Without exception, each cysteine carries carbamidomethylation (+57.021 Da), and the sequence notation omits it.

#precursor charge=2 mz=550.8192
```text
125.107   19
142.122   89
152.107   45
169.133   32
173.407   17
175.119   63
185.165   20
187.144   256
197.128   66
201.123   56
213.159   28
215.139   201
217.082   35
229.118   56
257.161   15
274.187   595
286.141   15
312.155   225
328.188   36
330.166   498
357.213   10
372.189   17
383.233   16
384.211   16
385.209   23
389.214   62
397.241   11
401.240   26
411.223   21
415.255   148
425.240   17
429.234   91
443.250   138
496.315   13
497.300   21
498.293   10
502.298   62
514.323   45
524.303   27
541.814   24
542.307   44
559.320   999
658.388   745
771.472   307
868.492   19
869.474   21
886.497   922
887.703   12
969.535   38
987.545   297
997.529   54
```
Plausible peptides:
#1 LTDLVGLDVR - firm
Mods: none; Calculated monoisotopic mass: 1099.6237 Da; Intensity explained: 93%; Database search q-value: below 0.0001; From protein: 3-hydroxybutyryl-CoA dehydrogenase (fadB23, A0A0D8FX34); Species: Ferrimicrobium acidiphilum
Fragment annotation: 175.119 y1 +R, 274.187 y2 +V, 389.214 y3 +D, 502.298 y4 +L, 559.320 y5 +G, 658.388 y6 +V, 771.472 y7 +L, 886.497 y8 +D, 987.545 y9 +T, 215.139 b2 +LT, 330.166 b3 +D, 443.250 b4 +L, 257.161 y2-NH3, 372.189 y3-NH3, 868.492 y8-H2O, 869.474 y8-NH3, 969.535 y9-H2O, 197.128 b2-H2O, 312.155 b3-H2O, 425.240 b4-H2O, 524.303 b5-H2O, 187.144 a2, 415.255 a4, 541.814 precursor-H2O++, 542.307 precursor-NH3++, 185.165 internal LV-CO, 201.123 internal DL-CO, 213.159 internal LV, 217.082 internal TD, 229.118 internal DL, 286.141 internal GLD, 328.188 internal DLV, 385.209 internal DLVG, 429.234 internal TDLV

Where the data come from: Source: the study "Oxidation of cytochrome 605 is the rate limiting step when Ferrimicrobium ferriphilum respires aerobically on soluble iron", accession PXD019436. The biological material was derived from Ferrimicrobium acidiphilum DSM 19497. Experimental condition: strain: DSM 19497; material: cells. Protease: trypsin. These are HCD spectra acquired on Orbitrap Fusion.